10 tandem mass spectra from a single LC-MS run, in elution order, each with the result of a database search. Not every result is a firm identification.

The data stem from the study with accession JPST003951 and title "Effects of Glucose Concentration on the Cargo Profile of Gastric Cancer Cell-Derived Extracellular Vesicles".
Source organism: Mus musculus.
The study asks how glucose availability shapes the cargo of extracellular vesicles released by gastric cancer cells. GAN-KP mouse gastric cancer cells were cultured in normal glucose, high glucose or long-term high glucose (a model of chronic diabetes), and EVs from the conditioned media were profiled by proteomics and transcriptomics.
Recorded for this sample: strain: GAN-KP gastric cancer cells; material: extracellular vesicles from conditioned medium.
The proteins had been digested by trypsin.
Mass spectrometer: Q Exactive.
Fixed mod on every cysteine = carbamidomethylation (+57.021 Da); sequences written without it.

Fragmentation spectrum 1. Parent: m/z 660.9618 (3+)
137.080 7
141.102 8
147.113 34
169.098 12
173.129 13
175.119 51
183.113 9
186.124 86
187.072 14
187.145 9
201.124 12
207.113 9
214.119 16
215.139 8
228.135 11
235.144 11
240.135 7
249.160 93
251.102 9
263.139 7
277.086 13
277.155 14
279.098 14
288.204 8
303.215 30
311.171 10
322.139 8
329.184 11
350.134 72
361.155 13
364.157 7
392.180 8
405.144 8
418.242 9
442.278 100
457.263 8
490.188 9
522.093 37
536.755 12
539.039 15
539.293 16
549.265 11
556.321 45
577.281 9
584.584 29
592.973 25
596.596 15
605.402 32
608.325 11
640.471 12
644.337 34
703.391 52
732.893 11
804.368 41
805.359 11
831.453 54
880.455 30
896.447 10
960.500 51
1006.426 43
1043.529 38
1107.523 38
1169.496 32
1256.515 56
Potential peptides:
1. LYDAYVSYSDCPEDRK, 99%
Modified residues: only the fixed ones | Molecular formula: C86H125N21O31S | Taxon: Mus musculus
Assigned peaks:
147.113 → y(1)
249.160 → a(2)
277.155 → b(2)
303.215 → y(2)
350.134 → internal YDA
392.180 → b(3)
418.242 → y(3)
644.337 → y(5)
804.368 → y(6)
1006.426 → y(8)
1169.496 → y(9)
1256.515 → y(10)
Further peaks fit a co-eluting peptide: NVM(ox)EQFNPGLR (2+, m/z 660.83): y(1) 175.119, b(2) 214.119, y(2) 288.204, b(3) 361.155, y(4) 442.278, y(5) 556.321, y(6) 703.391, y(7) 831.453, y(9) 1107.523

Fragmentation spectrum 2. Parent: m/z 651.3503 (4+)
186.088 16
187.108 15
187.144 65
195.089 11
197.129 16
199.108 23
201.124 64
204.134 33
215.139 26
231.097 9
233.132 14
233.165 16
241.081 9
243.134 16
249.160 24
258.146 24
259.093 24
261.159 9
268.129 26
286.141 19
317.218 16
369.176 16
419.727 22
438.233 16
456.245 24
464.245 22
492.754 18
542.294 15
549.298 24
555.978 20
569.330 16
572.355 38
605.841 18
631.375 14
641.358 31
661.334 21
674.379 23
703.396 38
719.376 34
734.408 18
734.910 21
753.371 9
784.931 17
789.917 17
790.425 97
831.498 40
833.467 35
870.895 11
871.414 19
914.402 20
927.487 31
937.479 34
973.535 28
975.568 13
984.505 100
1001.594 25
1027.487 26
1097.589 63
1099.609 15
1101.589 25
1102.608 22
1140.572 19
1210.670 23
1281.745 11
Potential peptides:
1. LYKGQEFAPTSVAIIGHSMGGLVAR, 99%
Modified residues: none | Molecular formula: C117H188N32O33S | Taxon: Mus musculus
Assigned peaks:
186.088 → internal GQ
187.108 → internal SV
195.089 → internal GH
199.108 → internal PT
249.160 → a(2)
258.146 → internal SVA
268.129 → internal PTS-H2O
286.141 → internal PTS
456.245 → internal PTSVA
464.245 → y(9)++
492.754 → y(10)++
549.298 → y(11)++
555.978 → y(17)+++
569.330 → internal PTSVAI
572.355 → y(6)
605.841 → y(12)++
641.358 → y(13)++
661.334 → b(12)++
703.396 → y(7)
719.376 → b(6)
734.408 → y(15)++
734.910 → y(15)++ iso1
784.931 → y(16)++
790.425 → y(8)
833.467 → y(17)++
927.487 → y(9)
937.479 → b(8)
984.505 → y(10)
1097.589 → y(11)
1210.670 → y(12)

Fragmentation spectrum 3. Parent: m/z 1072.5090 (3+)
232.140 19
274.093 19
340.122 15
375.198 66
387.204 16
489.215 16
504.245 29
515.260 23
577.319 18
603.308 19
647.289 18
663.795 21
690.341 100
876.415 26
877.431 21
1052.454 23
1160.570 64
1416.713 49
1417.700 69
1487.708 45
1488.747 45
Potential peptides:
1. ASYGQSASMPAFAGAMSLAGAQGNLWSVEGGNK, 90%
Modified residues: none | Molecular formula: C138H211N39O46S2 | Taxon: Mus musculus
Assigned peaks:
375.198 → y(4)
387.204 → internal LWS
489.215 → b(5)-H2O
504.245 → y(5)
515.260 → internal PAFAGA
603.308 → y(6)
647.289 → b(7)-H2O
690.341 → y(7)
876.415 → y(8)
1160.570 → y(11)
1416.713 → y(14)
1487.708 → y(15)

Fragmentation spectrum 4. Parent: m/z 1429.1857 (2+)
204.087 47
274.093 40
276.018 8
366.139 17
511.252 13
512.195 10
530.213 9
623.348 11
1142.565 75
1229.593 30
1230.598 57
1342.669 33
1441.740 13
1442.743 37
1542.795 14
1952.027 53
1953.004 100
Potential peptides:
1. ETTDTEQTPGQEVVLSPGTFMSVTFR, 60%
2. another sequence or form, 40%
Assigned peaks:
511.252 → internal PGQEV
530.213 → b(5)-H2O
1142.565 → y(10)
1229.593 → y(11)
1342.669 → y(12)
1441.740 → y(13)
1952.027 → y(18)

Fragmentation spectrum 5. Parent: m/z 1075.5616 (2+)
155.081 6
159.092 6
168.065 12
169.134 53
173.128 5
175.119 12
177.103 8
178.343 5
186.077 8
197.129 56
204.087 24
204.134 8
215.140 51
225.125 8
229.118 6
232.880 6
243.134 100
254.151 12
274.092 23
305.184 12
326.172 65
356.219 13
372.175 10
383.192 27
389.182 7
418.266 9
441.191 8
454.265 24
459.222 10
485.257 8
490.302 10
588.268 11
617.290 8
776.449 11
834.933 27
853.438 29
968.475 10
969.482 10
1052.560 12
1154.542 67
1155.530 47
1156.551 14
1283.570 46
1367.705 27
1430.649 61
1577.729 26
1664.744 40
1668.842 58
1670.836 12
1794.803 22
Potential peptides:
1. GVPVEPGFSIDEFSASILTGK, 90%
Modified residues: none | Molecular formula: C98H152N22O32 | Taxon: Mus musculus
Assigned peaks:
204.134 → y(2)
254.151 → b(3)
305.184 → y(3)
418.266 → y(4)
776.449 → y(8)
834.933 → y(16)++
1052.560 → y(10)
1367.705 → y(13)
1668.842 → y(16)

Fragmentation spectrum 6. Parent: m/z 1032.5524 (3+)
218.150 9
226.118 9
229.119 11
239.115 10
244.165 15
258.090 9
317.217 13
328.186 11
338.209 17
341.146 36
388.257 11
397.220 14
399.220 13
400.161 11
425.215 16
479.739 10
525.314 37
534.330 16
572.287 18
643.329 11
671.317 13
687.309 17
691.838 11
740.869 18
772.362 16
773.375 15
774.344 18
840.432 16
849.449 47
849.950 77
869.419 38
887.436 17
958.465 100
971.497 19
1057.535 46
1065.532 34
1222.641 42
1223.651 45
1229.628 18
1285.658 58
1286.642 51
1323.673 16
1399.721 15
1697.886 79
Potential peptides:
1. SVTHFDSLAVIDIPGADTLDKLFDHAVAK, 90%
Modified residues: none | Molecular formula: C140H219N35O44 | Taxon: Mus musculus
Assigned peaks:
218.150 → y(2)
226.118 → internal PGA
229.119 → internal ID
239.115 → internal TH
317.217 → y(3)
328.186 → internal VID
341.146 → internal PGAD
388.257 → y(4)
397.220 → a(4)
400.161 → internal HFD
425.215 → b(4)
479.739 → b(9)++
525.314 → y(5)
572.287 → b(5)
643.329 → b(12)++
687.309 → b(6)
774.344 → b(7)
840.432 → y(16)-H2O++
849.449 → y(16)++
849.950 → y(16)++ iso1
869.419 → b(8)-H2O
887.436 → b(8)
958.465 → b(9)
1057.535 → b(10)
1285.658 → b(12)
1697.886 → y(16)

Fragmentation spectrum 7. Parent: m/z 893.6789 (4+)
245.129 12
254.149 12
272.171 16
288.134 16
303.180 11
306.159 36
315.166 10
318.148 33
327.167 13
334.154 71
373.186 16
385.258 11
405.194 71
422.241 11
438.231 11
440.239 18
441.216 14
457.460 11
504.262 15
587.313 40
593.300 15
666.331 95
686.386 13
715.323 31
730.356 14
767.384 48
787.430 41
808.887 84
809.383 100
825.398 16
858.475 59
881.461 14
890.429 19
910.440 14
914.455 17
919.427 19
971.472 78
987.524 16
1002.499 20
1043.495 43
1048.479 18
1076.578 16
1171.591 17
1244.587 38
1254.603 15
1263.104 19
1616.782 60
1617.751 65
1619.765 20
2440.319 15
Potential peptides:
1. FWAVTAENEPTAGLFTGYPFQCLGFTPEHQR, 90%
Modified residues: only the fixed ones | Molecular formula: C165H231N41O47S | Taxon: Mus musculus
Assigned peaks:
245.129 → internal PF
303.180 → y(2)
306.159 → a(2)
318.148 → internal GYP
327.167 → internal PTAG
334.154 → b(2)
373.186 → internal PFQ
405.194 → b(3)
440.239 → y(3)
504.262 → b(4)
666.331 → y(5)
767.384 → y(6)
808.887 → y(13)++
809.383 → y(13)++ iso1
890.429 → y(14)++
914.455 → y(7)
919.427 → b(8)
971.472 → y(8)
1048.479 → b(9)
1244.587 → y(10)
1616.782 → y(13)
1617.751 → b(15)-NH3
1619.765 → y(29)++

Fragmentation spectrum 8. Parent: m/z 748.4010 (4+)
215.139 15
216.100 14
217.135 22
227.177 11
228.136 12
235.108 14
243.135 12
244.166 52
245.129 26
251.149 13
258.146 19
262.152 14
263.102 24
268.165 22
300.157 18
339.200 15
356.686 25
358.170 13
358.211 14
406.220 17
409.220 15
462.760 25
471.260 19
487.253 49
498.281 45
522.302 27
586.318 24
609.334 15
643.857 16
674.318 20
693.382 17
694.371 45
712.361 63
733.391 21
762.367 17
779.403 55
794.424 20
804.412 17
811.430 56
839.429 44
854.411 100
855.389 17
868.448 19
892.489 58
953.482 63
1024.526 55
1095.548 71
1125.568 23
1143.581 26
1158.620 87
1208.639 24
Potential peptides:
1. TAGQLPFLEGEIFDSVKPGLSAFVDQPK, 90%
Modified residues: none | Molecular formula: C138H212N32O42 | Taxon: Mus musculus
Assigned peaks:
244.166 → y(2)
258.146 → internal GLS
268.165 → internal PGL
300.157 → internal LEG
339.200 → internal QLP
358.170 → b(4)
358.211 → internal LPF
471.260 → b(5)
487.253 → y(4)
586.318 → y(5)
643.857 → y(12)++
693.382 → y(13)++
733.391 → y(6)
794.424 → y(15)++
804.412 → y(7)
811.430 → b(8)-NH3
1125.568 → b(11)-H2O
1143.581 → b(11)
1158.620 → y(11)

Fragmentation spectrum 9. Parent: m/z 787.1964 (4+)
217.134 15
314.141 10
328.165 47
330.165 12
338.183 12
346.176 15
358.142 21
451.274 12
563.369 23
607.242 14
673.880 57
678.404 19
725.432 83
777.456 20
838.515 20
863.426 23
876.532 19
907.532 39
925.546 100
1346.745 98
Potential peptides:
1. LRNILDLSPFTVTDLTPMEIVVDIFRK, 90%
Modified residues: none | Molecular formula: C144H237N35O41S | Taxon: Mus musculus
Assigned peaks:
217.134 → y(3)-NH3++
328.165 → internal PFT-H2O
330.165 → internal TDL
346.176 → internal PFT
358.142 → internal PME
563.369 → y(4)
673.880 → y(11)++
678.404 → y(5)
725.432 → b(6)
777.456 → y(6)
838.515 → b(7)
876.532 → y(7)
907.532 → b(8)-H2O
925.546 → b(8)
1346.745 → y(11)

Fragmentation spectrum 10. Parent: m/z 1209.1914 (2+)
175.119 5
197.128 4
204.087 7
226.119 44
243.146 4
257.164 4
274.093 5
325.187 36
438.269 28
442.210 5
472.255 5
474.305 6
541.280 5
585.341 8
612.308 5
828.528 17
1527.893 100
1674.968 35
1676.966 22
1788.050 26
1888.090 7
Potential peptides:
1. ASFPQVLFPVFAVADQLISIVR, 90%
Modified residues: none | Molecular formula: C116H181N27O29 | Taxon: Mus musculus
Assigned peaks:
175.119 → y(1)
197.128 → internal PV
226.119 → internal PQ
257.164 → y(2)-NH3
325.187 → internal PQV
438.269 → internal PQVL
472.255 → internal FPQV
474.305 → y(4)
585.341 → internal PQVLF
828.528 → y(7)
1527.893 → y(14)
1674.968 → y(15)
1788.050 → y(16)